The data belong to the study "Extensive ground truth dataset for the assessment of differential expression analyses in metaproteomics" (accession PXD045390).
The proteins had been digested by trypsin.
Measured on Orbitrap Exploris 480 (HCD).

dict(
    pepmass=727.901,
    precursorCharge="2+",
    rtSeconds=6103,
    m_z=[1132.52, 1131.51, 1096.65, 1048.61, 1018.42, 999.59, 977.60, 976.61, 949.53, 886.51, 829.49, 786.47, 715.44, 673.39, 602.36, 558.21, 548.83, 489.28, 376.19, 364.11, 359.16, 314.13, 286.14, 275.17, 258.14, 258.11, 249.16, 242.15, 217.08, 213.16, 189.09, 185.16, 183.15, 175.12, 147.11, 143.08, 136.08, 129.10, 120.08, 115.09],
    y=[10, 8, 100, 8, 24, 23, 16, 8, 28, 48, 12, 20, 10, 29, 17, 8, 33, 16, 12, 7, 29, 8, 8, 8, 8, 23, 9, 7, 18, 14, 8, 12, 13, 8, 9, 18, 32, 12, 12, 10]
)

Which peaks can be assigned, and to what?
115.09 = a2; 143.08 = b2; 175.12 = y1; 189.09 = int(DT-CO); 217.08 = int(DT); 258.11 = b3; 314.13 = int(DTP); 359.16 = b4; 376.19 = y3; 489.28 = y4; 548.83 = y10^2+; 602.36 = y5; 715.44 = y6; 829.49 = y7; 886.51 = y8; 999.59 = y9; 1096.65 = y10

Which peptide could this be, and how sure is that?
AADTPLGNLLINSR
Estimated probability: 0.99

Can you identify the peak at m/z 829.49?
The ion y7 gives the peak at m/z 829.49; it corresponds to the last 7 residues (NLLINSR), charge 1+.

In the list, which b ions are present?
b2, b3 and b4.